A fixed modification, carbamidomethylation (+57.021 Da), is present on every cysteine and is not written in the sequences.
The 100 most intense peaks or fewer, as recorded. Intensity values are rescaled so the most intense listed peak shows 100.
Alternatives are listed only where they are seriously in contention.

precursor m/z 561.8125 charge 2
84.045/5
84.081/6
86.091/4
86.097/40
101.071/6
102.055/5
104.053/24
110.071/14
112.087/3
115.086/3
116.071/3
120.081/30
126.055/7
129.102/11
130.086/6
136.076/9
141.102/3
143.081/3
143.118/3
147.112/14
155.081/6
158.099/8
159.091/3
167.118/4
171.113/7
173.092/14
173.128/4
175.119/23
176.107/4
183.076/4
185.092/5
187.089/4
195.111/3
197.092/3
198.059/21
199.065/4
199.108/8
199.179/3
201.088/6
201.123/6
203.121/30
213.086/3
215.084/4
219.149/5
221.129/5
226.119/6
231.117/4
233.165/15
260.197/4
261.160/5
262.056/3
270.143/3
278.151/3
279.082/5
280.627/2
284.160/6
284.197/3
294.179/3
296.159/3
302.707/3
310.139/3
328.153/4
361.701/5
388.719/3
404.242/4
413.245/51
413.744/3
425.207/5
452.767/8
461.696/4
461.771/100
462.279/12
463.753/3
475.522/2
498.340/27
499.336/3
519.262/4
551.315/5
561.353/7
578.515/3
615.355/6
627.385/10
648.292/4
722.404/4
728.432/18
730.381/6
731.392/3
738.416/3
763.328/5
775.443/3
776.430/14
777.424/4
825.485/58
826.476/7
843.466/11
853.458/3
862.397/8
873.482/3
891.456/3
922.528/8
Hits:
- EAPPTEPLLR, near certain, 99%
PTMs: none | Formula: C50H83N13O16 | Theoretical neutral mass: 1121.6081 Da | Error: +2.1 ppm | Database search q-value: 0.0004 | From protein: Transmembrane protein 120 homolog (tmem-120, O76687) | Position in protein: 362-371 | Precursor neutral mass: 1121.610 Da | Order not shown by the fragments: E1-A2, P7-L9
Labelled peaks: 175.119 y1+, 498.340 y4+, 627.385 y5+, 728.432 y6+, 825.485 y7+, 413.245 y7++, 922.528 y8+, 461.771 y8++, 201.088 b2+, 404.242 y7-H2O++, 452.767 y8-H2O++, 183.076 b2-H2O+, 102.055 a1+, 173.092 a2+, 270.143 a3+, 167.118 PP-CO internal, 171.113 PT-CO internal, 195.111 PP internal, 199.108 PT internal, 278.151 PPT-H2O internal, 296.159 PPT internal, 310.139 PTE-H2O internal, 328.153 PTE internal, 425.207 PPTE internal, 84.045 imm(E-H2O), 86.097 imm(L/I), 112.087 imm(R-NH3), 413.744 y7++ 13C

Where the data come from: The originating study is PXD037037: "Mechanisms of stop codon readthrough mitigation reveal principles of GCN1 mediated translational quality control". Organisms in this study: Caenorhabditis elegans and Homo sapiens. Proteins were subjected to digestion with trypsin. Mass spectrometer: Q Exactive HF. Fragmentation method: HCD.